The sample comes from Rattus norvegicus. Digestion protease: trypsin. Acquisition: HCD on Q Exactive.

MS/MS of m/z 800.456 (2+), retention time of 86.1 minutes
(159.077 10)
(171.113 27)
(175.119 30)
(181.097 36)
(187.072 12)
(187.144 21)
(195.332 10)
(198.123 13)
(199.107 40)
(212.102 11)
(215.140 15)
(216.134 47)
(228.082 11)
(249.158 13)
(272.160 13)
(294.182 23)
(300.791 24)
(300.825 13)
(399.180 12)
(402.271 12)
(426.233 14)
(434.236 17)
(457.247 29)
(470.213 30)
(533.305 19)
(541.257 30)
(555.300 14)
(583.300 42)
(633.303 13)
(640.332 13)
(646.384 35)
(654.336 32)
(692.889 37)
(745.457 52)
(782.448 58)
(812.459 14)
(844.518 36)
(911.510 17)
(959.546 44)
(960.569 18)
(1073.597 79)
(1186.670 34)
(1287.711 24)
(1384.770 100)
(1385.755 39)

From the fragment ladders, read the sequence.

Neutral mass 1598.897 Da (precursor m/z 800.456, 2+).

y-ion ladder, read starting at the C-terminus, from H2O plus a proton (19.018):
y1 175.119: +156.101 = R
y 434.236: +259.117 = possibly C(+57.02) + V, or K + M, or M + Q (order not shown)
y 533.305: +99.069 = V
y 646.384: +113.079 = L/I
y 745.457: +99.073 = V
y 844.518: +99.061 = V
y 959.546: +115.028 = D
y 1073.597: +114.051 = N
y 1186.670: +113.073 = L/I
y 1287.711: +101.041 = T
y 1384.770: +97.059 = P
Subtracting the last y ion from MH+: 215.13 = possibly K + S (order not shown)

Result: <215.13>PTLNDVVLV<259.117>R, incomplete where a mass is shown. L is written for L/I.

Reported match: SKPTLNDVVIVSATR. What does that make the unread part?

215.13 Da is SK, whose residues add up to 215.127.
259.117 Da is SAT, whose residues add up to 259.117.
The whole peptide comes to 1598.899 Da, against 1598.897 measured.

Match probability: 0.99
Explained peaks:
159.08,internal SA
175.12,y1
198.12,b2-H2O
199.11,b2-NH3
216.13,b2
426.23,internal PTLN
434.24,y4
533.31,y5
541.26,internal PTLND
646.38,y6
692.89,y13++
745.46,y7
844.52,y8
959.55,y9
1073.60,y10
1186.67,y11
1287.71,y12
1384.77,y13